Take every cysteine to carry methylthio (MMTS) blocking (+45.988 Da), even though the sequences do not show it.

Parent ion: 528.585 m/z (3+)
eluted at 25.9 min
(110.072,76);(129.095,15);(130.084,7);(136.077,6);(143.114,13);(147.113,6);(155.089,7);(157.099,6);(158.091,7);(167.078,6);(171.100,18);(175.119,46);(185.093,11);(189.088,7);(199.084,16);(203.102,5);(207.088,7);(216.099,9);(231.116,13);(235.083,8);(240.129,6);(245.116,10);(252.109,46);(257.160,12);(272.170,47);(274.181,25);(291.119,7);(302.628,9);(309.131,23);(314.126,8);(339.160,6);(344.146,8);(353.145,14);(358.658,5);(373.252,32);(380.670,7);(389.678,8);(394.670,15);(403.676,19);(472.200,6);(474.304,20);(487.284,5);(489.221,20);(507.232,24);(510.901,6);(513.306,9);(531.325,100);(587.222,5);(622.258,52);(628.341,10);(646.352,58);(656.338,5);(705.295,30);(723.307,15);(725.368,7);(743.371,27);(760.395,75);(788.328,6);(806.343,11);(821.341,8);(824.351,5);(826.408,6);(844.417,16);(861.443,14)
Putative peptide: HNGPTDTTNDGTVVR
Posterior probability: 99%
Modifications: none; Molecular formula: C63H102N22O26; Theoretical neutral mass: 1582.7336 Da; Intensity explained: 70%; Cleavages seen: 11 of 14; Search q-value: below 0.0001; Observed mass: 1582.733 Da
Peak annotations:
m/z 110.072: imm. H
m/z 158.091: y(1)-NH3
m/z 175.119: y(1)
m/z 185.093: int(TT-H2O)
m/z 203.102: int(TT)
m/z 216.099: int(TN)
m/z 235.083: b(2)-NH3
m/z 245.116: b(5)-H2O^2+
m/z 252.109: b(2)
m/z 257.160: y(2)-NH3
m/z 291.119: b(3)-H2O
m/z 302.628: b(6)-H2O^2+
m/z 309.131: b(3)
m/z 373.252: y(3)
m/z 403.676: b(8)-H2O^2+
m/z 474.304: y(4)
m/z 489.221: b(5)-H2O
m/z 507.232: b(5)
m/z 531.325: y(5)
m/z 622.258: b(6)
m/z 628.341: y(6)-H2O
m/z 646.352: y(6)
m/z 705.295: b(7)-H2O
m/z 723.307: b(7)
m/z 743.371: y(7)-NH3
m/z 760.395: y(7)
m/z 806.343: b(8)-H2O
m/z 824.351: b(8)
m/z 844.417: y(8)-NH3
m/z 861.443: y(8)

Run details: This one is from Gallus gallus. Conditions of this sample: strain: specific-pathogen-free White Leghorn; material: spleen; time: 4 days post-infection. Protease used: trypsin. The instrument used was Q Exactive.